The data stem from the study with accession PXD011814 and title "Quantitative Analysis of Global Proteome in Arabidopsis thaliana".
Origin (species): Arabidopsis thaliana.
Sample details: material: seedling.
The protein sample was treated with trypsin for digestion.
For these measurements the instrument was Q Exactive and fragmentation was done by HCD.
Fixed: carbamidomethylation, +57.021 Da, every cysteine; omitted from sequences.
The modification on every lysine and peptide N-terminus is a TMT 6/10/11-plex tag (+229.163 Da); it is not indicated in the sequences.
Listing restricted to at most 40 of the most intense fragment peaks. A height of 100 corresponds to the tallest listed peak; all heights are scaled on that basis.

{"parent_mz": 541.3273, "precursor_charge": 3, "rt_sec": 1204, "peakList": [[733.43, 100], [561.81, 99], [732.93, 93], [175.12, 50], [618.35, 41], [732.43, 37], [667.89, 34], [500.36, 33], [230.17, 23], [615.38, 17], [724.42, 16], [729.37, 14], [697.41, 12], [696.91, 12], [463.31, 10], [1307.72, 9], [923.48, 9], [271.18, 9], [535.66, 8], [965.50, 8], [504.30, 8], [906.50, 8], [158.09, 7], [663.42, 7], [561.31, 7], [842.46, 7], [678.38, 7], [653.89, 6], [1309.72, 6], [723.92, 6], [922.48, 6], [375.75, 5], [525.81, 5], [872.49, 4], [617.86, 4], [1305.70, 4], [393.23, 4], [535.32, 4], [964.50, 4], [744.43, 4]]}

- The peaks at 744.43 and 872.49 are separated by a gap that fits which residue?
  The gap equals 128.06 and corresponds to glutamine (Q), which has a residue mass of 128.06.

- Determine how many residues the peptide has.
  9 amino acid residues.

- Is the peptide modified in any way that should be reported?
  None.

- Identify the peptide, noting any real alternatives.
  1) YKQEDIVLR 99%

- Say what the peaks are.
  y1+ 175.12, y4+ 500.36, y5+ 615.38, y6+ 744.43, y7+ 872.49, b1+ 393.23, b2++ 375.75, b4++ 504.30, b5++ 561.81, b6++ 618.35, b7++ 667.89, y1-NH3+ 158.09, y2-NH3+ 271.18, p-H2O+++ 535.32, p-NH3+++ 535.66, cleaved tag 230.17

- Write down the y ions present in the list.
  y1, y4, y5, y6 and y7.